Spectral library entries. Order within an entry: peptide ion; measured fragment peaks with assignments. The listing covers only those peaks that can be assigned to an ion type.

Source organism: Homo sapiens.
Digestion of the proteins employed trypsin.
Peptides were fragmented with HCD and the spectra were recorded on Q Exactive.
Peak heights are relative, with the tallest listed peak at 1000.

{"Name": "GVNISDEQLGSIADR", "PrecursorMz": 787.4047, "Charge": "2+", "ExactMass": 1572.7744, "peaks": [[1190.582, 1000, "y11"], [271.143, 846, "b3"], [618.328, 449, "y6"], [129.103, 423, "a2"], [175.121, 391, "y1"], [1103.545, 305, "y10"], [731.411, 271, "y7"], [157.099, 265, "b2"], [988.514, 213, "y9"], [859.465, 189, "y8"], [300.161, 166, "int. IAD"], [361.186, 147, "y3"], [1303.654, 115, "y12"], [474.274, 96, "y4"]]}
Confidence: 0.99

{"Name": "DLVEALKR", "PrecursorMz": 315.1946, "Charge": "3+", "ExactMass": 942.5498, "peaks": [[201.126, 1000, "a2"], [86.097, 591, "imm L/I"], [72.082, 509, "imm V"], [487.341, 365, "y4"], [358.230, 359, "y6²⁺"], [299.691, 326, "y5-H2O²⁺"], [616.385, 263, "y5"], [229.121, 218, "b2"], [175.121, 165, "y1"], [88.040, 161, "a1"], [308.695, 144, "y5²⁺"], [300.196, 98, "a3"], [244.174, 90, "y4²⁺"], [416.302, 82, "y3"], [84.082, 78, "imm K-NH3"], [303.217, 66, "y2"], [84.045, 59, "imm E-H2O"], [185.166, 50, "int. LV-CO"], [102.057, 43, "imm E"], [213.163, 22, "int. LV"], [208.655, 18, "y3²⁺"]]}
Confidence: 0.99